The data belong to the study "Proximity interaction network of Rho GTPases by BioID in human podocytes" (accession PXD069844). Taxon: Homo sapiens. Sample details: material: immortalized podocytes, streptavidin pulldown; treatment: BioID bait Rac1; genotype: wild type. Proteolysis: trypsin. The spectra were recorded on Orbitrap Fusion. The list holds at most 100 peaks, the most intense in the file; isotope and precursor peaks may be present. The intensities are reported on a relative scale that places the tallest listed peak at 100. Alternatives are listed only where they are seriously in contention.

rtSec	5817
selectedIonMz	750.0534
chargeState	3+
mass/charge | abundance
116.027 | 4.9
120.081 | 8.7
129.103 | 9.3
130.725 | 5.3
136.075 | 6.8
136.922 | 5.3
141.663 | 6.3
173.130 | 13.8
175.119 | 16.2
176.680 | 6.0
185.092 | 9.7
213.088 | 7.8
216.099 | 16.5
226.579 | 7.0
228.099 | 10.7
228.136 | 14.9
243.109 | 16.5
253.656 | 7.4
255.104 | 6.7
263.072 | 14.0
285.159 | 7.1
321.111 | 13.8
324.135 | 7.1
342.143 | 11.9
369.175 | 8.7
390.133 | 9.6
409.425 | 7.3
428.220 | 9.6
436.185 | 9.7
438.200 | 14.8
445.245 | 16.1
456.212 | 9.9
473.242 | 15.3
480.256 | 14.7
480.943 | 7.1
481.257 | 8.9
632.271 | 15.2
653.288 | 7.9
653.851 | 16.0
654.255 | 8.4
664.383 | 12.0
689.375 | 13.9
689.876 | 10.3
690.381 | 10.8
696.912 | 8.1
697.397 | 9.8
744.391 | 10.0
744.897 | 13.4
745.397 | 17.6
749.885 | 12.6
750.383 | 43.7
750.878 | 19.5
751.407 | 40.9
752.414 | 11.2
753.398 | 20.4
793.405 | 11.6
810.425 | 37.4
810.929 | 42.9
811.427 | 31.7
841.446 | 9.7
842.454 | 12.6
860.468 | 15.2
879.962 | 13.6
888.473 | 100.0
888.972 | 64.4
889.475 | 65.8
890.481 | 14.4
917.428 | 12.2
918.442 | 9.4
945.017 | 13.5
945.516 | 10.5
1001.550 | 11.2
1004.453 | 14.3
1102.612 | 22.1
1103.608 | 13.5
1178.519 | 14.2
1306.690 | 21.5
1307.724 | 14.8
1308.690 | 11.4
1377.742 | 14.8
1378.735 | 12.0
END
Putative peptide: GSTNLGVNQAGFTLHSAIYAAR (prob. 0.99)
Elemental formula: C98H154N30O31; Calculated mass: 2247.1396 Da; Mass error: -0.6 ppm; Cleavages seen: 12 of 21; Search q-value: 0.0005; Protein match: Alpha-adducin (ADD1, P35611); Taxon: Homo sapiens; Precursor neutral mass: 2247.138 Da; Order not fixed by the main ion series: G1-N4, G6-V7, G11-F12, H15-S16, A17-I18, Y19-A21
Fragment annotation: {"120.081": "Imm-F", "136.075": "Imm-Y", "175.119": "y1+", "216.099": "int TN", "228.099": "b3-H2O+", "228.136": "int NL", "243.109": "int NQ", "285.159": "int NLG", "342.143": "b4-H2O+", "445.245": "a5+", "456.212": "b5-NH3+", "473.242": "b5+", "480.256": "y4+", "481.257": "y4+ iso1", "653.851": "y12++", "664.383": "y6+", "689.375": "y13++", "689.876": "y13++ iso1", "690.381": "y13++ iso2", "744.391": "prec-NH3+++", "744.897": "y14-NH3++", "745.397": "y14-NH3++ iso1", "753.398": "y14++", "810.425": "y15++", "810.929": "y15++ iso1", "811.427": "y15++ iso2", "879.962": "y17-NH3++", "888.473": "y8+", "889.475": "y8+ iso1", "890.481": "y8+ iso2", "945.017": "y18++", "945.516": "y18++ iso1", "1001.550": "y9+", "1102.612": "y10+", "1103.608": "y10+ iso1", "1306.690": "y12+", "1377.742": "y13+", "1378.735": "y13+ iso1"}